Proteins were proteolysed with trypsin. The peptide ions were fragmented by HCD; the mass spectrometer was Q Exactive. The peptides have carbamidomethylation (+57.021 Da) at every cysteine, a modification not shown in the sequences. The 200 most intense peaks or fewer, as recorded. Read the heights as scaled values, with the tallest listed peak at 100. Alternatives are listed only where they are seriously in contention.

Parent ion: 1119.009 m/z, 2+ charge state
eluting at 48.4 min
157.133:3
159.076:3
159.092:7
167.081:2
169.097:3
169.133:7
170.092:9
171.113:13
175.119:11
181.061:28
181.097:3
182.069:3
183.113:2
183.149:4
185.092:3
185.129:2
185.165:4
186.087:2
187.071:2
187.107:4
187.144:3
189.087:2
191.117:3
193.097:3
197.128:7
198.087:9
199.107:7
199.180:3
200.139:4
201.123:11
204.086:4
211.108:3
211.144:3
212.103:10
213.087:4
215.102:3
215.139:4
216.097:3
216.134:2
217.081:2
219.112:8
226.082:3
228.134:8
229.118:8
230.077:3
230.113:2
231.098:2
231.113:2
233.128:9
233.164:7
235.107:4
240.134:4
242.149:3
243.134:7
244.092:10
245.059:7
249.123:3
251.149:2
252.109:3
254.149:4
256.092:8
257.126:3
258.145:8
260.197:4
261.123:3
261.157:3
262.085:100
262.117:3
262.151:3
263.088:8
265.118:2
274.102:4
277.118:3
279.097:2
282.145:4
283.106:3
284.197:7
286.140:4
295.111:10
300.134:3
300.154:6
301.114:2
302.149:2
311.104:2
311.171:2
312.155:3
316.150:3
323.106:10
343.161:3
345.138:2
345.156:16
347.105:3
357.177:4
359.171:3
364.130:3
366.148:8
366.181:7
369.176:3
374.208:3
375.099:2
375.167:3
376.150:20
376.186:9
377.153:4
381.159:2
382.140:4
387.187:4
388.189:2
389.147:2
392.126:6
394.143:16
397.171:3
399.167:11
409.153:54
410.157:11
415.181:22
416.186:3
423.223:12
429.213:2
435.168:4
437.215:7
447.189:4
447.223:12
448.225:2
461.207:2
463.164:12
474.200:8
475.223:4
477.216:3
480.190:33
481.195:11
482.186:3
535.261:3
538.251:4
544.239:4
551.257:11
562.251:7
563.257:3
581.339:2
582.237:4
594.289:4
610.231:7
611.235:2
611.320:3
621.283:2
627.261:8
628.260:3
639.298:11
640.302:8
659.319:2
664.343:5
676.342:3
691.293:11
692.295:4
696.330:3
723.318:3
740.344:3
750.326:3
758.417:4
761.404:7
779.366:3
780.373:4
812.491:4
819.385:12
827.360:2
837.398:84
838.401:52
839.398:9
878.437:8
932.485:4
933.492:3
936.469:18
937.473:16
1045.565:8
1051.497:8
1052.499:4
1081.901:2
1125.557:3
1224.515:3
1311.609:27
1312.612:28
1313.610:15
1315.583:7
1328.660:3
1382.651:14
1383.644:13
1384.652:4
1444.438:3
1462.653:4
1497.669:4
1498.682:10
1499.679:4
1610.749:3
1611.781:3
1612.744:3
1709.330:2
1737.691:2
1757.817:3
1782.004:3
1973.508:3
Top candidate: NM(ox)FAFLDAPYDVPTTDFEK
Probability: 0.99
Also possible: none
Formula: C103H145N21O33S; Calculated monoisotopic mass: 2236.0034 Da; Share of listed intensity explained: 64%; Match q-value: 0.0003; Neutral mass: 2236.003 Da; Residues whose order the peaks leave open: N1-M2, P9-Y10, F17-K19
Identified fragments: 423.223 y(3) | 538.251 y(4) | 639.298 y(5) | 837.398 y(7) | 936.469 y(8) | 1051.497 y(9) | 1311.609 y(11) | 1382.651 y(12) | 1610.749 y(14) | 1757.817 y(15) | 262.085 b(2) | 409.153 b(3) | 480.190 b(4) | 627.261 b(5) | 740.344 b(6) | 1497.669 b(13) | 258.145 y(2)-H2O | 621.283 y(5)-H2O | 819.385 y(7)-H2O | 198.087 b(2)-CH4SO | 245.059 b(2)-NH3 | 345.156 b(3)-CH4SO | 392.126 b(3)-NH3 | 463.164 b(4)-NH3 | 563.257 b(5)-CH4SO | 610.231 b(5)-NH3 | 676.342 b(6)-CH4SO | 723.318 b(6)-NH3 | 381.159 a(3) | 159.076 internal DA-CO | 169.097 internal AP | 169.133 internal VP-CO | 171.113 internal PT-CO | 181.097 internal PT-H2O | 187.071 internal DA | 187.107 internal DV-CO | 189.087 internal TD-CO | 191.117 internal FA-CO | 197.128 internal VP | 199.107 internal PT | 201.123 internal LD-CO | 215.102 internal DV | 217.081 internal TD | 219.112 internal FA | 229.118 internal LD | 233.128 internal PY-CO | 233.164 internal FL-CO | 249.123 internal FE-CO | 261.123 internal PY | 261.157 internal FL | 277.118 internal FE | 279.097 internal YD | 295.111 internal M(ox)F | 300.154 internal LDA | 312.155 internal DVP | 366.148 internal M(ox)FA | 366.181 internal FAF | 376.150 internal PYD | 376.186 internal FLD | 415.181 internal PTTD | 447.189 internal DAPY | 447.223 internal AFLD | 562.251 internal PTTDF | 691.293 internal PTTDFE | 263.088 b(2) isotope | 377.153 internal PYD isotope | 410.157 b(3) isotope | 416.186 internal PTTD isotope | 448.225 internal AFLD isotope | 481.195 b(4) isotope | 611.235 b(5)-NH3 isotope | 628.260 b(5) isotope | 640.302 y(5) isotope | 692.295 internal PTTDFE isotope | 838.401 y(7) isotope | 839.398 y(7) 2nd isotope | 937.473 y(8) isotope | 1052.499 y(9) isotope | 1312.612 y(11) isotope | 1313.610 y(11) 2nd isotope | 1383.644 y(12) isotope | 1384.652 y(12) 2nd isotope